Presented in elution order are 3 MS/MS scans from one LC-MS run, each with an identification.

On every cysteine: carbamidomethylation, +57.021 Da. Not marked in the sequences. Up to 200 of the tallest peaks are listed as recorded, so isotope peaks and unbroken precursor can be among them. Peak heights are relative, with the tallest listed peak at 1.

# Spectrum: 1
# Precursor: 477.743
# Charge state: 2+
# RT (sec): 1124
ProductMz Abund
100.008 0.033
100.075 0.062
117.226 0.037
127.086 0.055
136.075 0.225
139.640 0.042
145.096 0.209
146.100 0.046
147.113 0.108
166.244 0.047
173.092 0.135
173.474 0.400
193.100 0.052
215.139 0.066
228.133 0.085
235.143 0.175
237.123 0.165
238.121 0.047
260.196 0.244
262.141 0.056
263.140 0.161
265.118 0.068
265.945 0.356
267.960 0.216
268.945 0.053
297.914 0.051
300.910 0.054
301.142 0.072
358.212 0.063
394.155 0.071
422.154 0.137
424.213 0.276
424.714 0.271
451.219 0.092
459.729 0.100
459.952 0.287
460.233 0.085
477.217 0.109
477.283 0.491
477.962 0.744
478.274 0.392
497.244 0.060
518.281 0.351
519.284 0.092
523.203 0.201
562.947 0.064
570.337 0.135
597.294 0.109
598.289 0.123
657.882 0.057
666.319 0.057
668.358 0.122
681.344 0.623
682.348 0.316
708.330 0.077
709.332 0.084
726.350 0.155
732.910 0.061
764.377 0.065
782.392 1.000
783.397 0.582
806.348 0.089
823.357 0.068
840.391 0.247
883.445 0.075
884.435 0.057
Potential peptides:
- ATTYEEIK (0.99)
Backbone bonds with an ion: 6 of 7
Taxon: Schizosaccharomyces japonicus
Peak labels: y6 (782.392) | y5 (681.344) | y6 iso1 (783.397) | y4 (518.281) | y5 iso1 (682.348) | y2 (260.196) | immonium Y (136.075) | a2 (145.096) | internal-TYEE (523.203) | internal-YEE (422.154) | b2 (173.092) | y1 (147.113) | y4 iso1 (519.284) | y7 (883.445) | y6-18 (764.377) | a2 iso1 (146.100)

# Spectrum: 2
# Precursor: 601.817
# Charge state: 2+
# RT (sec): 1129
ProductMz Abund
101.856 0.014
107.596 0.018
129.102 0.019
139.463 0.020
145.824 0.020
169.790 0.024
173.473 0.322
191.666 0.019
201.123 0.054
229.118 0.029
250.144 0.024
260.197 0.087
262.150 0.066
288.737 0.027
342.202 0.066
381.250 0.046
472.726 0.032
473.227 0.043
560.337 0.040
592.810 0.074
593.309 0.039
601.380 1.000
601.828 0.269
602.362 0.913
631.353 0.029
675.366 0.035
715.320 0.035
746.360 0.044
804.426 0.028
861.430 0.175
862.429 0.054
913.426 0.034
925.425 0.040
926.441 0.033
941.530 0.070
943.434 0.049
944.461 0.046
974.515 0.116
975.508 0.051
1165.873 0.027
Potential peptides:
- EVLGEDGKDIK (0.99)
Backbone bonds with an ion: 5 of 10
Taxon: Schizosaccharomyces japonicus
Peak labels: y8 (861.430) | y9 (974.515) | y2 (260.197) | prec-18^2+ (592.810) | b3 (342.202) | y8 iso1 (862.429) | a2 (201.123) | b9 (943.434) | y5 (560.337) | b9-18 (925.425) | prec-18^2+ iso1 (593.309) | y6 (675.366) | b2 (229.118) | y1-18 (129.102)

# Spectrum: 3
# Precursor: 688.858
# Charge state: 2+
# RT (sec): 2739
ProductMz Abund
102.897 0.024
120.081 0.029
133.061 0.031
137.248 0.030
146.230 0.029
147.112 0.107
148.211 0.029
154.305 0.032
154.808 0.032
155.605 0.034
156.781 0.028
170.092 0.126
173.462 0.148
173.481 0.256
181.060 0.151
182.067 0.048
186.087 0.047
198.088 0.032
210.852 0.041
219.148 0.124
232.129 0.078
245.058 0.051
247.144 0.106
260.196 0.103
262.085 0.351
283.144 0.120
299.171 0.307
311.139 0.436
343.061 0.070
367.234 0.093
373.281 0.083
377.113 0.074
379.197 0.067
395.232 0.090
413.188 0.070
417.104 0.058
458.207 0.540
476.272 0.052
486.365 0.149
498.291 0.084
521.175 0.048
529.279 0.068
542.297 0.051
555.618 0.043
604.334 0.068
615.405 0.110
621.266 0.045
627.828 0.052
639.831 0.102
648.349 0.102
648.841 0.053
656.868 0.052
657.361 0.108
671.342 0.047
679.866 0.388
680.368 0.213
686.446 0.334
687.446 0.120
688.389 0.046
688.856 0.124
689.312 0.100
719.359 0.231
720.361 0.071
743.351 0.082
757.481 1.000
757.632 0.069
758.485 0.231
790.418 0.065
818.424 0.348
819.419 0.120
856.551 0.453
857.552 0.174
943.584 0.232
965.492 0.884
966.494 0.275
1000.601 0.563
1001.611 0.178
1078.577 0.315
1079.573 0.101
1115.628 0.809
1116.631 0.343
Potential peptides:
- NM[Oxidation]DGSVAAELLLK (0.99)
Backbone bonds with an ion: 11 of 12
Taxon: Schizosaccharomyces japonicus
Peak labels: y7 (757.481) | y11 (1115.628) | y10 (1000.601) | y8 (856.551) | b2 (262.085) | y11 iso1 (1116.631) | y6 (686.446) | y9 (943.584) | y7 iso1 (758.485) | y10 iso1 (1001.611) | y8 iso1 (857.552) | y4 (486.365) | prec^2+ (688.856) | y6 iso1 (687.446) | y5 (615.405) | y1 (147.112) | y2 (260.196) | y3 (373.281) | b3 (377.113) | b4-17 (417.104) | b2-17 (245.058) | b2-64 (198.088)
Likely co-fragmented peptide: QGLIFVDQDITK, charge 2, m/z 688.87; its peaks: b2 (186.087) | b3 (299.171) | y4 (476.272) | y5 (604.334) | y6 (719.359) | y7 (818.424) | y8 (965.492) | y9 (1078.577)

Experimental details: Derived from Schizosaccharomyces japonicus. Peptides were produced with trypsin as the protease. Peptides were fragmented with HCD and the spectra were recorded on Orbitrap Fusion.